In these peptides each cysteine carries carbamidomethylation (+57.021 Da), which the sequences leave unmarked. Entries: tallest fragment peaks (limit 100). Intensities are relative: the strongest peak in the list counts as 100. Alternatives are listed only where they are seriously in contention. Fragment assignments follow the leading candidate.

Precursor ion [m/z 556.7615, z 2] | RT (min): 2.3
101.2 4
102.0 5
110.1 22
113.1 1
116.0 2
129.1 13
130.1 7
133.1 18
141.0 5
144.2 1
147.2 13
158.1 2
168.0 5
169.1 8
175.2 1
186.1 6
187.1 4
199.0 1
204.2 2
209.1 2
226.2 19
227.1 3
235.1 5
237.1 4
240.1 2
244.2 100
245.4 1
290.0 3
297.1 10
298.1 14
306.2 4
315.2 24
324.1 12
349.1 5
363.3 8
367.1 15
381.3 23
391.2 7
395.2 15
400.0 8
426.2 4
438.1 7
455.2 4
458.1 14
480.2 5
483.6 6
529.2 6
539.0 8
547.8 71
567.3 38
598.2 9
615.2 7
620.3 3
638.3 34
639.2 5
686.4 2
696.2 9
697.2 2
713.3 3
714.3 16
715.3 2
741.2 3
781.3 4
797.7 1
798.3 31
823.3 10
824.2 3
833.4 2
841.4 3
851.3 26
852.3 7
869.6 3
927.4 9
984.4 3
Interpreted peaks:
m/z 147.2: y1 +K
m/z 244.2: y2 +P
m/z 381.3: y3 +H
m/z 480.2: y4 +V
m/z 567.3: y5 +S
m/z 638.3: y6 +A
m/z 798.3: y7 +C
m/z 927.4: y8 +E
m/z 984.4: y9 +G
m/z 186.1: b2 +QG
m/z 315.2: b3 +E
m/z 129.1: y1-H2O
m/z 226.2: y2-H2O
m/z 363.3: y3-H2O
m/z 620.3: y6-H2O
m/z 781.3: y7-NH3
m/z 168.0: b2-H2O
m/z 169.1: b2-NH3
m/z 297.1: b3-H2O
m/z 298.1: b3-NH3
m/z 458.1: b4-NH3
m/z 529.2: b5-NH3
m/z 615.2: b6-H2O
m/z 714.3: b7-H2O
m/z 851.3: b8-H2O
m/z 101.2: a1
m/z 158.1: a2
m/z 547.8: prec-H2O^2
m/z 110.1: imm(H)
m/z 639.2: y6 M+1
Suggested sequence: QGECASVHPK (prob. 0.99)
Elemental formula: C45H73N15O16S
Theoretical neutral mass: 1111.5080 Da
Intensity explained: 71%
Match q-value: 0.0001
Residues whose order the peaks leave open: none

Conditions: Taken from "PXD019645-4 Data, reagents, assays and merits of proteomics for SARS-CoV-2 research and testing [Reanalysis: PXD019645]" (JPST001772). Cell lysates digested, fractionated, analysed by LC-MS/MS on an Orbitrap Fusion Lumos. Proteins were digested with trypsin. The measurements were made on Orbitrap Fusion Lumos. Fragment m/z values are accurate only to about 0.5.